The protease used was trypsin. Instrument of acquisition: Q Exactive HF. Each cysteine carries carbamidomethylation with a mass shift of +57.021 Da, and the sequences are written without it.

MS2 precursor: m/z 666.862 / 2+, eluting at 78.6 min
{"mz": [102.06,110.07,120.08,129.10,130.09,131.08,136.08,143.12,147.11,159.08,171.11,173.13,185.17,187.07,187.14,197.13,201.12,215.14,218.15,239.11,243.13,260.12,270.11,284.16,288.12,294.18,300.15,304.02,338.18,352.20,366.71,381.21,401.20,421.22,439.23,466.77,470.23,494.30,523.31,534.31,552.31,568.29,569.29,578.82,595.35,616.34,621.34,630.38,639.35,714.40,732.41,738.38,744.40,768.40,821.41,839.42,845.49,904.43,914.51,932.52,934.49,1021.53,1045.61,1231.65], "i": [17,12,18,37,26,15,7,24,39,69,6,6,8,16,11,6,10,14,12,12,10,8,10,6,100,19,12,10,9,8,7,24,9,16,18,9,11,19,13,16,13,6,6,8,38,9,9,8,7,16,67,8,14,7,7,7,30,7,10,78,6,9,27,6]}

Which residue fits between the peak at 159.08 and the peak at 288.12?
The spacing of 129.04 matches glutamate (E), whose residue mass is 129.04.

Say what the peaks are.
y1 (147.11), y2 (294.18), y3 (381.21), y4 (494.30), y5 (595.35), y6 (732.41), y6^2 (366.71), y7 (845.49), y8 (932.52), y8^2 (466.77), y9 (1045.61), y9^2 (523.31), y11^2 (616.34), b2 (159.08), b3 (288.12), b4 (401.20), b7 (738.38), y1-18 (129.10), y1-17 (130.09), y6-18 (714.40), y8-18 (914.51), y10-18^2 (578.82), b3-18 (270.11), b5-18 (470.23), b8-18 (821.41), b9-18 (934.49), b10-18 (1021.53), a2 (131.08), a3 (260.12), int LS-28 (173.13), int GE (187.07), int TL-28 (187.14), int TL-18 (197.13), int LS (201.12), int TL (215.14), int HT (239.11), int EL (243.13), int GEL (300.15), int SIH (338.18), int IHT (352.20), int SIHT (439.23), imm E (102.06), imm H (110.07), imm F (120.08)

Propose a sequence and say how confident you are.
TGELSIHTLSFK
ID confidence: 0.99

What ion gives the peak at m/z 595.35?
m/z 595.35 is assigned as y5, that is, the last 5 residues (TLSFK), charge 1+.

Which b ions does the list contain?
b2, b3, b4 and b7.